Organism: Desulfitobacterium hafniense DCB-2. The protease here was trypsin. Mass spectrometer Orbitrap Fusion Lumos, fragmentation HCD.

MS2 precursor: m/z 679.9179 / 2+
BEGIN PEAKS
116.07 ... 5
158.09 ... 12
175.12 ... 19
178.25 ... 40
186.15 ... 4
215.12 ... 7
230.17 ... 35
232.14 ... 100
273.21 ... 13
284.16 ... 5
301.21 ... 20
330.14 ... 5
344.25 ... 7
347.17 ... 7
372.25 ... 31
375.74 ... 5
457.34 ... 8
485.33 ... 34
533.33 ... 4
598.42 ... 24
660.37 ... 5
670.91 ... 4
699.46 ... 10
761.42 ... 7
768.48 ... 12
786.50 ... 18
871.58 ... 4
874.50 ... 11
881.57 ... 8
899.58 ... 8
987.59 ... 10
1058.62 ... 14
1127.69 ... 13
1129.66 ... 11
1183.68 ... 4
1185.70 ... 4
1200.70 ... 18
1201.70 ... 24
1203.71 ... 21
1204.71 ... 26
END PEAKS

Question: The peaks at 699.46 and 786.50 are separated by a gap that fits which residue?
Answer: The peaks are 87.04 apart, matching serine (S) with residue mass 87.03.

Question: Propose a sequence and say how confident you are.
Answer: (tmt)-AAILTSLLDGR, confident

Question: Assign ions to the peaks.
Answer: y1-NH3 (158.09), y1 (175.12), y2-NH3 (215.12), whole tag (230.17), y2 (232.14), a1 (273.21), b1 (301.21), y3-NH3 (330.14), a2 (344.25), y3 (347.17), b2 (372.25), a3 (457.34), b3 (485.33), b4 (598.42), y6 (660.37), p-H2O²⁺ (670.91), b5 (699.46), y7 (761.42), b6-H2O (768.48), b6 (786.50), a7 (871.58), y8 (874.50), b7-H2O (881.57), b7 (899.58), y9 (987.59), y10 (1058.62), b9 (1127.69)

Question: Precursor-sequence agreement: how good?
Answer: From the calculated m/z, 679.9139, an error of +5.9 ppm follows.

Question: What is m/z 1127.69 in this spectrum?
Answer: At m/z 1127.69 the ion is b9, which denotes the first 9 residues (AAILTSLLD), charge 1+.

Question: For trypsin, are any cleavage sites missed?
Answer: None present.

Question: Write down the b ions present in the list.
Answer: b1, b2, b3, b4, b5, b6, b7 and b9.